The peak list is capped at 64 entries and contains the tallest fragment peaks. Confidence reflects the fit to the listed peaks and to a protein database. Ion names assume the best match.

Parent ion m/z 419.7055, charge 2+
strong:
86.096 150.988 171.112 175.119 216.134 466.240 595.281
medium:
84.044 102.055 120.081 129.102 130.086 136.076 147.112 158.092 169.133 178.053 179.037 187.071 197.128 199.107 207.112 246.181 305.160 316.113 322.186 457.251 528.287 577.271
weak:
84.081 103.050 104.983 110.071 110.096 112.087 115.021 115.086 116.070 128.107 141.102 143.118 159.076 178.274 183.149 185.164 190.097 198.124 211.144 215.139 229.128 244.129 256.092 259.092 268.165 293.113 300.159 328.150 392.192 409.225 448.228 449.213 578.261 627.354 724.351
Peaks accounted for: none
Candidates, best first: no reliable match
Precursor neutral mass: 837.396 Da

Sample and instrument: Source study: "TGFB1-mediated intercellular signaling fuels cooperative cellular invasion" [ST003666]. Derived from Homo sapiens. Recorded for this sample: material: conditioned medium; strain: follower subpopulation. Peptides were generated by digestion with trypsin. For these measurements the instrument was Thermo Orbitrap Fusion Lumos Tribrid and fragmentation was done by HCD.